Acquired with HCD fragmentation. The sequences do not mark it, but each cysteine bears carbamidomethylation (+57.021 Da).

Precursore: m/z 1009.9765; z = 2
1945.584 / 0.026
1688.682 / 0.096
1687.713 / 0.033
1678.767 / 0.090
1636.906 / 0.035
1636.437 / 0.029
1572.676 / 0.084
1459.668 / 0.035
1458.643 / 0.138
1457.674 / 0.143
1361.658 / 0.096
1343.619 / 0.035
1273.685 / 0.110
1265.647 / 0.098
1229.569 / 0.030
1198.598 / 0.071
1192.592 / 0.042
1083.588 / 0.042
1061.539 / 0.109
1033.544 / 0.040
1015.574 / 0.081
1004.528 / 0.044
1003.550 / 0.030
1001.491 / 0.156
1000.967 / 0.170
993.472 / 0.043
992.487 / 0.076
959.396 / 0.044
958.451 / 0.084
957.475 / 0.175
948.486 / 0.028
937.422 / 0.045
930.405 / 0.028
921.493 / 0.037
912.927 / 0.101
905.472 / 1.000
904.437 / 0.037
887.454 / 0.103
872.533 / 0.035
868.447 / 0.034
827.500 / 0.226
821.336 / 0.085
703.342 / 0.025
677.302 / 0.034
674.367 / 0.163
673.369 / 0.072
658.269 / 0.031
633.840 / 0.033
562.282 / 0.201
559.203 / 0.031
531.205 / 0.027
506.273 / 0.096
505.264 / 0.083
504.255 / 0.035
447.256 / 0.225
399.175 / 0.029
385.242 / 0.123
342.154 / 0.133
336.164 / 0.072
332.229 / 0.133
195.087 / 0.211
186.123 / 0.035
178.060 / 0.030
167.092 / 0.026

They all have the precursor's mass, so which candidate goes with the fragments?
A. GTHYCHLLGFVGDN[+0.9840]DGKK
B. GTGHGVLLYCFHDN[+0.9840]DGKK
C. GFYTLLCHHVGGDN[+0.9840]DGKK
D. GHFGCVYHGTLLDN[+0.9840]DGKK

Pick D, GHFGCVYHGTLLDN[+0.9840]DGKK. Matched b and y ions per candidate: 7 for A, 7 for B, 7 for C and 19 for D.

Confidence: 99%
Fragment matches:
m/z 167.092: a2
m/z 195.087: b2
m/z 332.229: y3
m/z 342.154: b3
m/z 385.242: GTLL internal
m/z 399.175: b4
m/z 447.256: y4
m/z 559.203: b5
m/z 562.282: y5
m/z 658.269: b6
m/z 677.302: y6
m/z 821.336: b7
m/z 912.927: y16^2
m/z 1000.967: p-H2O^2
m/z 1004.528: y9
m/z 1061.539: y10
m/z 1198.598: y11
m/z 1229.569: b11
m/z 1361.658: y12
m/z 1457.674: b13
m/z 1572.676: b14
m/z 1687.713: b15